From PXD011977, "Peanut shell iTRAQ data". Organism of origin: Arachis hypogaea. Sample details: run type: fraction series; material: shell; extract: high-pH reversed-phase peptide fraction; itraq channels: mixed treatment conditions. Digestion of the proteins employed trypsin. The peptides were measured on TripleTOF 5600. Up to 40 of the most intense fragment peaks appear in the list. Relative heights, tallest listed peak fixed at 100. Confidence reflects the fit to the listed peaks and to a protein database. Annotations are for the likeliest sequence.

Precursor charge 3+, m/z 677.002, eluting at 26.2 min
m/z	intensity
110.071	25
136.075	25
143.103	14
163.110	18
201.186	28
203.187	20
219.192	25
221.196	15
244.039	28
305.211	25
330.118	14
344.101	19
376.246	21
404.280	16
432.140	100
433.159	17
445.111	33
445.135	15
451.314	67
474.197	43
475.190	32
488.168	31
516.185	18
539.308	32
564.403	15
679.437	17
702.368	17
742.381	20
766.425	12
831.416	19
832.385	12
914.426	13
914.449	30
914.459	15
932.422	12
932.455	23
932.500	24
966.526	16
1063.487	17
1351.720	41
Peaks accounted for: 136.075 imm Y, 305.211 tag ion, 376.246 b1, 451.314 y1, 539.308 b2, 564.403 y2, 679.437 y3, 702.368 b3, 831.416 b4, 914.459 b5-H2O, 932.455 b5, 966.526 y6, 1063.487 b6
Ranked matches:
1. (itraq8)-AYYETMAESDLK(itraq8) (99%)
Chemical formula: C76[13C]14H141N19[15N]2O29S
Theoretical neutral mass: 2028.0335 Da
Intensity explained: 32%
Cleavages seen: 9 of 11
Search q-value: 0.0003
Measured neutral mass: 2027.984 Da
Residues the ladder does not order: A7-S9